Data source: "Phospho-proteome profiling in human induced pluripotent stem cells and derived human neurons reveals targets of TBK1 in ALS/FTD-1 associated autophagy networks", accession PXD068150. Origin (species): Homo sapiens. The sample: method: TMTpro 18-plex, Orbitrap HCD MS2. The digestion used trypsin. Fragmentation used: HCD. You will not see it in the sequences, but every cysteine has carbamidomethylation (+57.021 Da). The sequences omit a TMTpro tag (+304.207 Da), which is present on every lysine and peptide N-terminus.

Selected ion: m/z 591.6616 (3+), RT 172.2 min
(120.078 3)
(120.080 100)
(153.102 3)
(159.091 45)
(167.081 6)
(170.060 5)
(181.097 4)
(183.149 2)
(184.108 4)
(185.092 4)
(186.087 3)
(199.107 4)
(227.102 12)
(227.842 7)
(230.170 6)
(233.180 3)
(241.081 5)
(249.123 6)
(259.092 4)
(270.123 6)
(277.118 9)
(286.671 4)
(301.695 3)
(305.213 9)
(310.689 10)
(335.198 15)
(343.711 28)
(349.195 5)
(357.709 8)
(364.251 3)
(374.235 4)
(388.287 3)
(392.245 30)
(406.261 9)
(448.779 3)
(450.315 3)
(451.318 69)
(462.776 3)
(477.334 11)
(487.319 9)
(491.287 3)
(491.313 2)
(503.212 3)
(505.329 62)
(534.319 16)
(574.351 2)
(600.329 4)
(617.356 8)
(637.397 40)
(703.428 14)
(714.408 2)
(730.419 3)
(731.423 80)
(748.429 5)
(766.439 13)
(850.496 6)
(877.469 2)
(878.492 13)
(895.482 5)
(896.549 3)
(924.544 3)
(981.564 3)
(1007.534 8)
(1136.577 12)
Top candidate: SLPEFEEWK (confident)
Modifications: only the fixed ones | Chemical formula: C71[13C]14H127N13[15N]4O23 | Theoretical neutral mass: 1771.9642 Da | Mass error: -0.7 ppm | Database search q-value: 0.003 | Protein match: DNA topoisomerase 2-alpha (TOP2A, P11388) | Residues: 591-599 | Species: Homo sapiens | Residues the ladder does not order: P3-E4
Explained peaks:
120.080  immonium F
159.091  immonium W
199.107  PE-CO internal
227.102  PE internal
241.081  EE-H2O internal
249.123  EF-CO internal
259.092  EE internal
277.118  EF internal
305.213  tag ion
310.689  y2-NH3++
364.251  a1+
392.245  b1+
451.318  y1+
477.334  a2+
487.319  b2-H2O+
503.212  PEFE internal
505.329  b2+
637.397  y2+
703.428  a4+
731.423  b4+
748.429  y3-H2O+
766.439  y3+
850.496  a5+
877.469  y4-H2O+
878.492  b5+
895.482  y4+
1007.534  b6+
1136.577  b7+